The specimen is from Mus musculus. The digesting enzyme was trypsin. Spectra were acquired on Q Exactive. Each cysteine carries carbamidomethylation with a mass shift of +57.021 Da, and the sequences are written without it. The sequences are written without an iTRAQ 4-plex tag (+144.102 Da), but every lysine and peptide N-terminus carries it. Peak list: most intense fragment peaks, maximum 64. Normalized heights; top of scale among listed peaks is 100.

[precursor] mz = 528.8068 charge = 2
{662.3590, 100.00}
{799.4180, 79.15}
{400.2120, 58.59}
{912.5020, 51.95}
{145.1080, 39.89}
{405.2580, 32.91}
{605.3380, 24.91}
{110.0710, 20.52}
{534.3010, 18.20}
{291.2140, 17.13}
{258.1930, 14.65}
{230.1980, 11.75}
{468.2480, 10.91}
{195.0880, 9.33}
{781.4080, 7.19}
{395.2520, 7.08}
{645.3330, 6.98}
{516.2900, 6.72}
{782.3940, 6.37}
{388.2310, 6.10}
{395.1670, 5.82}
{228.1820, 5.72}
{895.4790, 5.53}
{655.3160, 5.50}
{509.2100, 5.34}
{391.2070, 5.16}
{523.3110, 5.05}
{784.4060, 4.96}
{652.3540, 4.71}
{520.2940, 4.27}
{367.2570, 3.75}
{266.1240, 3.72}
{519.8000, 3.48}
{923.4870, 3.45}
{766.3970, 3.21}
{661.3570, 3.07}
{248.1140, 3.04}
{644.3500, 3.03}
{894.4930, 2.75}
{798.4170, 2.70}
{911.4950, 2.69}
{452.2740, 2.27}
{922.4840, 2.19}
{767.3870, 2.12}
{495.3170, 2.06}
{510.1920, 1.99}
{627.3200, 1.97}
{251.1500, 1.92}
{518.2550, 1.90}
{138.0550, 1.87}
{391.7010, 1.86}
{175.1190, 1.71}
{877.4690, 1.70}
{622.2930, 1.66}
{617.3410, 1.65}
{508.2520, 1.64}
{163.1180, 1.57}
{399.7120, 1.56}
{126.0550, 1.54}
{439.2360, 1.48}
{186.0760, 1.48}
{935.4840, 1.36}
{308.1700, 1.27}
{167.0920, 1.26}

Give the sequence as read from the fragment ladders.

From precursor m/z 528.8068 and charge 2+, the neutral mass comes to 1055.599 Da.

Take water plus a proton (19.018) as the start and read the y series from the C-terminus:
y1 291.2140: +272.1962 = K(+144.10)
y2 405.2580: +114.0440 = N
y3 534.3010: +129.0430 = E
y4 605.3380: +71.0370 = A
y5 662.3590: +57.0210 = G
y6 799.4180: +137.0590 = H
MH+ minus the last y ion: 257.19 = L/I with the terminal +144.10

Here is the b series, read from the N-terminus and starting from a proton (1.007):
b1 258.1930: +257.1857 = L/I with the terminal +144.10
b2 395.2520: +137.0590 = H
b3 452.2740: +57.0220 = G
b4 523.3110: +71.0370 = A
b5 652.3540: +129.0430 = E
b6 766.3970: +114.0430 = N
Last b ion to whole peptide (MH+, less water): 272.20 = K(+144.10)

Calculated mass 1055.597 Da; matched peptide IHGAENK. Caveat: nothing in these steps tells L from I.

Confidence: 0.99
Fragment assignments:
ion	m/z
imm(H)	110.0710
intact tag	145.1080
HG-CO internal	167.0920
HG internal	195.0880
a(1)+	230.1980
b(1)+	258.1930
HGA internal	266.1240
y(1)+	291.2140
a(2)+	367.2570
y(2)-NH3+	388.2310
y(6)-H2O++	391.2070
y(6)-NH3++	391.7010
HGAE internal	395.1670
b(2)+	395.2520
y(6)++	400.2120
y(2)+	405.2580
b(3)+	452.2740
a(4)+	495.3170
y(3)-H2O+	516.2900
p-H2O++	519.8000
p-NH3++	520.2940
b(4)+	523.3110
y(3)+	534.3010
y(4)+	605.3380
y(5)-H2O+	644.3500
y(5)-NH3+	645.3330
b(5)+	652.3540
y(5)+	662.3590
b(6)+	766.3970
y(6)-H2O+	781.4080
y(6)-NH3+	782.3940
y(6)+	799.4180